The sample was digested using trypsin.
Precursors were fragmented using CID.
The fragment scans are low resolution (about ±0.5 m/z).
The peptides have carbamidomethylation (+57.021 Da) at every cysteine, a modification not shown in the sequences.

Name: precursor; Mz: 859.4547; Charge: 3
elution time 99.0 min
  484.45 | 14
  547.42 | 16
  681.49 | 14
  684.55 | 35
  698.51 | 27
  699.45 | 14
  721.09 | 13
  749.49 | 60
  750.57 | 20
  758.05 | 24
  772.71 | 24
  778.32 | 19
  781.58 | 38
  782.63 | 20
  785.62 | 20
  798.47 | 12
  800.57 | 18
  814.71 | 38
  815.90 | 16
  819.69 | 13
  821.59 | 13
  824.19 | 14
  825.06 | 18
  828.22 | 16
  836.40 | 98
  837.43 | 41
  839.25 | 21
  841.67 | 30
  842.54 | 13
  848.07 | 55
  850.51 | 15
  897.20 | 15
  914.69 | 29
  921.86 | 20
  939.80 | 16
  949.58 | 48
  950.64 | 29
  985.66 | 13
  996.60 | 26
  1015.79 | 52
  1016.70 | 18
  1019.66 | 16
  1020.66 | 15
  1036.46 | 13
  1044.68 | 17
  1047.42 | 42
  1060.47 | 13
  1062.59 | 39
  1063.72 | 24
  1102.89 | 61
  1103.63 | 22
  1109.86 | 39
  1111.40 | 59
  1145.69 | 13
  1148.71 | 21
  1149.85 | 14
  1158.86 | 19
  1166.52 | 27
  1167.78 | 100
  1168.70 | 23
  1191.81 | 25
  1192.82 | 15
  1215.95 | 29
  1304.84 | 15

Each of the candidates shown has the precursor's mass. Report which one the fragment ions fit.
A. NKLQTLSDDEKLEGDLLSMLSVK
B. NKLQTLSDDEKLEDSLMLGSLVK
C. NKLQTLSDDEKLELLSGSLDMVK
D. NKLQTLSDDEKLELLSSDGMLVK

D (NKLQTLSDDEKLELLSSDGMLVK). The counts of b and y ions that match are 17 for A, 19 for B, 22 for C and 24 for D.

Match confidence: 99%
Labelled peaks: 547.42 is y5; 749.49 is y7; 836.40 is y8; 949.58 is y9; 1062.59 is y10; 1191.81 is y11; 1304.84 is y12; 781.58 is y14^2; 839.25 is y15^2; 996.60 is y18^2; 1047.42 is y19^2; 1111.40 is y20^2; 1167.78 is y21^2; 484.45 is b4; 698.51 is b6; 785.62 is b7; 758.05 is b13^2; 814.71 is b14^2; 914.69 is b16^2; 1015.79 is b18^2; 1109.86 is b20^2; 1166.52 is b21^2; 1215.95 is b22^2; 681.49 is b6-17; 684.55 is b12-18^2; 699.45 is b6 13C; 750.57 is y7 13C; 837.43 is y8 13C; 950.64 is y9 13C; 1063.72 is y10 13C; 1192.82 is y11 13C